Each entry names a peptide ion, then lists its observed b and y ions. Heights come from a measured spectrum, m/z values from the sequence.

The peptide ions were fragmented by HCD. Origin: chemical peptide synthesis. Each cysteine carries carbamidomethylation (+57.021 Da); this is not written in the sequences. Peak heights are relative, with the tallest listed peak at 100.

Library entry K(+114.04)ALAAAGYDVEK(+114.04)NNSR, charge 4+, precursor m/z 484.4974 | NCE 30
<peaks>
175.119 [21] <y1>
262.151 [16] <y2>
314.182 [36] <b2>
366.691 [18] <y5^2>
376.194 [20] <y3>
427.266 [72] <b3>
431.212 [14] <y6^2>
480.746 [39] <y7^2>
490.237 [65] <y4>
498.303 [71] <b4>
538.260 [41] <y8^2>
569.341 [100] <b5>
619.792 [39] <y9^2>
640.378 [14] <b6>
648.302 [57] <y10^2>
683.821 [44] <y11^2>
697.399 [29] <b7>
719.339 [24] <y12^2>
732.375 [65] <y5>
754.858 [10] <y13^2>
861.417 [91] <y6>
960.486 [36] <y7>
1075.513 [37] <y8>
</peaks>

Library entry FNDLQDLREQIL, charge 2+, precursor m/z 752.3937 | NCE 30
<peaks>
132.102 [6] <y1>
245.186 [19] <y2>
262.119 [44] <b2>
377.146 [100] <b3>
490.230 [11] <b4>
501.754 [3] <b8^2>
566.275 [11] <b9^2>
618.288 [6] <b5>
630.304 [21] <b10^2>
658.388 [28] <y5>
686.846 [5] <b11^2>
733.315 [5] <b6>
771.472 [35] <y6>
846.399 [3] <b7>
886.499 [54] <y7>
1002.500 [11] <b8>
1014.558 [63] <y8>
1127.642 [23] <y9>
1131.543 [14] <b9>
1242.669 [42] <y10>
1259.601 [34] <b10>
1356.712 [4] <y11>
1372.686 [3] <b11>
</peaks>

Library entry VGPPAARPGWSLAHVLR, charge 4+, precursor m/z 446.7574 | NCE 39
<peaks>
157.097 [10] <b2>
175.119 [36] <y1>
262.669 [24] <y4^2>
288.203 [14] <y2>
298.187 [7] <y5^2>
387.271 [29] <y3>
478.609 [4] <y13^3>
491.285 [1] <y8^2>
510.960 [11] <y14^3>
524.330 [32] <y4>
568.322 [8] <y10^2>
595.367 [30] <y5>
646.373 [3] <y11^2>
681.891 [20] <y12^2>
708.452 [8] <y6>
717.410 [57] <y13^2>
765.936 [100] <y14^2>
795.484 [11] <y7>
981.563 [4] <y8>
1038.584 [3] <y9>
1135.637 [24] <y10>
</peaks>

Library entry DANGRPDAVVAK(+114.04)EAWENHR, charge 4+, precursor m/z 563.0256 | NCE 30
<peaks>
175.119 [8] <y1>
187.071 [21] <b2>
312.178 [7] <y2>
399.180 [3] <b8^2>
406.694 [6] <y6^2>
426.221 [13] <y3>
451.893 [7] <y10^3>
471.215 [4] <y7^2>
555.263 [21] <y4>
579.289 [3] <y14^3>
592.284 [23] <y8^2>
611.290 [8] <b6>
627.802 [51] <y9^2>
631.322 [5] <y15^3>
650.329 [42] <y16^3>
677.337 [49] <y10^2>
688.344 [100] <y17^3>
692.328 [10] <b18^3>
712.023 [8] <y18^3>
726.317 [8] <b7>
726.871 [8] <y11^2>
741.343 [27] <y5>
797.354 [21] <b8>
812.380 [25] <y6>
868.429 [7] <y14^2>
896.422 [13] <b9>
941.422 [28] <y7>
969.459 [10] <b17^2>
1183.560 [3] <y8>
1254.597 [3] <y9>
</peaks>

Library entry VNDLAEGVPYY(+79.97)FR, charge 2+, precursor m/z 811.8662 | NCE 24
<peaks>
175.119 [1] <y1>
214.119 [3] <b2>
322.187 [3] <y2>
329.146 [14] <b3>
442.230 [6] <b4>
513.267 [6] <b5>
565.217 [1] <y3>
642.309 [5] <b6>
699.331 [9] <b7>
728.280 [1] <y4>
798.399 [18] <b8>
825.333 [100] <y5>
924.402 [7] <y6>
981.423 [29] <y7>
1110.466 [13] <y8>
1181.503 [19] <y9>
1294.587 [3] <y10>
1409.614 [3] <y11>
</peaks>

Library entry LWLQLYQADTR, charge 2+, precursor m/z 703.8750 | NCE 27
<peaks>
175.119 [2] <y1>
276.167 [25] <y2>
300.171 [100] <b2>
391.194 [5] <y3>
413.255 [21] <b3>
462.231 [14] <y4>
497.751 [4] <y8^2>
541.313 [17] <b4>
554.293 [13] <y9^2>
590.289 [26] <y5>
647.333 [8] <y10^2>
654.397 [12] <b5>
753.353 [67] <y6>
817.461 [4] <b6>
866.437 [55] <y7>
945.519 [2] <b7>
994.495 [62] <y8>
1016.556 [1] <b8>
1107.579 [72] <y9>
1131.583 [2] <b9>
1293.659 [2] <y10>
</peaks>

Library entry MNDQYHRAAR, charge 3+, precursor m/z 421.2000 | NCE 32
<peaks>
175.119 [25] <y1>
237.151 [4] <y4^2>
246.156 [3] <y2>
305.680 [14] <y5^2>
317.193 [9] <y3>
387.212 [15] <y6^2>
451.241 [56] <y7^2>
508.755 [47] <y8^2>
565.776 [100] <y9^2>
</peaks>

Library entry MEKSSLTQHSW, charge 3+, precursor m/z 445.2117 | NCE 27
<peaks>
205.097 [68] <y1>
261.090 [18] <b2>
282.128 [3] <b5^2>
292.129 [33] <y2>
329.651 [21] <y5^2>
338.670 [4] <b6^2>
386.193 [4] <y6^2>
389.185 [4] <b3>
429.188 [47] <y3>
476.217 [6] <b4>
537.272 [28] <y9^2>
557.247 [24] <y4>
563.249 [24] <b5>
565.269 [14] <b10^2>
601.794 [55] <y10^2>
658.294 [100] <y5>
676.333 [17] <b6>
771.378 [8] <y6>
858.410 [7] <y7>
905.440 [6] <b8>
945.442 [19] <y8>
</peaks>

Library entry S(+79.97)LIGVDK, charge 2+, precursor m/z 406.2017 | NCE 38
<peaks>
147.113 [40] <y1>
262.140 [100] <y2>
266.160 [2] <y5^2>
281.090 [2] <b2>
361.208 [16] <y3>
418.230 [93] <y4>
531.314 [48] <y5>
644.398 [4] <y6>
</peaks>

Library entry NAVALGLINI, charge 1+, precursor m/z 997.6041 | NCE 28
<peaks>
186.087 [10] <b2>
246.145 [19] <y2>
285.156 [41] <b3>
356.193 [73] <b4>
359.229 [12] <y3>
469.277 [40] <b5>
472.313 [3] <y4>
526.298 [85] <b6>
529.334 [7] <y5>
639.382 [100] <b7>
642.419 [14] <y6>
713.456 [6] <y7>
752.466 [35] <b8>
812.524 [2] <y8>
866.509 [6] <b9>
</peaks>